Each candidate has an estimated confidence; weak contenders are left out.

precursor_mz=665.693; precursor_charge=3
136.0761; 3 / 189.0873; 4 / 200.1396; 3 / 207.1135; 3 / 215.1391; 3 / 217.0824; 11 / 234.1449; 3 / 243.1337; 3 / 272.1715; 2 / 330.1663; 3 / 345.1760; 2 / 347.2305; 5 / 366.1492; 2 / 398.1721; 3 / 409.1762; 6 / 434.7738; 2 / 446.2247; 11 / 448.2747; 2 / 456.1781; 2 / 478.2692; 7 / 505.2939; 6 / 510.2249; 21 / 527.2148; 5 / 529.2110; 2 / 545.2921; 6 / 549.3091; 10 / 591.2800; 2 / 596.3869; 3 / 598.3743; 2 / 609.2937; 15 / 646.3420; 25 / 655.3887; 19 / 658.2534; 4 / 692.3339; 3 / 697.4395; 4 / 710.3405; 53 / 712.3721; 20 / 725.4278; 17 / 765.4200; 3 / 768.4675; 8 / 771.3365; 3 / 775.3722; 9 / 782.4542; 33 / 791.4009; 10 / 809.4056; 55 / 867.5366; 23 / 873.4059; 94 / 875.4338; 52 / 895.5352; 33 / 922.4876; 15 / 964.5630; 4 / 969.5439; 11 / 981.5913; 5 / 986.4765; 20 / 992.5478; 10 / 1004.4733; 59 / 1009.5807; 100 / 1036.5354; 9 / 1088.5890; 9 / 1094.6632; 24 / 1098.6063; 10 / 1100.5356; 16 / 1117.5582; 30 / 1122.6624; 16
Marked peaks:
ion	m/z
y3	409.1762
y4	510.2249
y5	609.2937
y6	710.3405
y7	873.4059
y8	986.4765
y9	1100.5356
b5	596.3869
b6	725.4278
b7	782.4542
b8	895.5352
b8++	448.2747
b9	1009.5807
b9++	505.2939
b10	1122.6624
y3-CH4SO	345.1760
y4-CH4SO	446.2247
y5-CH4SO	545.2921
y5-H2O	591.2800
y6-CH4SO	646.3420
y6-H2O	692.3339
y7-CH4SO	809.4056
y8-CH4SO	922.4876
y9-CH4SO	1036.5354
b7-NH3	765.4200
b9-NH3	992.5478
a6	697.4395
a9	981.5913
a10	1094.6632
internal-TL	215.1391
internal-LE	243.1337
immonium Y	136.0761
Peptide: KRPTLEGLNIYTVTM(ox)DK
Chance of being right: 99%
Alternatives: none found
Share of listed intensity explained: 64%; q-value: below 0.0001; Neutral mass: 1994.057 Da; Order not fixed by the main ion series: K1-L5, M15-K17

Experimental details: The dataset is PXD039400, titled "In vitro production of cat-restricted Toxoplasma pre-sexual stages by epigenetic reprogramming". Species in the dataset: Homo sapiens and Toxoplasma gondii RH. Sample details: strain: RH AP2XII-1 mAID / AP2XI-2 mAID; material: infected human foreskin fibroblast cells; genotype: AP2XII-1 and AP2XI-2 conditional double knockdown (auxin-inducible degron); treatment: indole-3-acetic acid (AP2 depletion); time: 48 h; medium: DMEM with 10% fetal bovine serum. The proteins underwent trypsin digestion. Spectra from Q Exactive HF.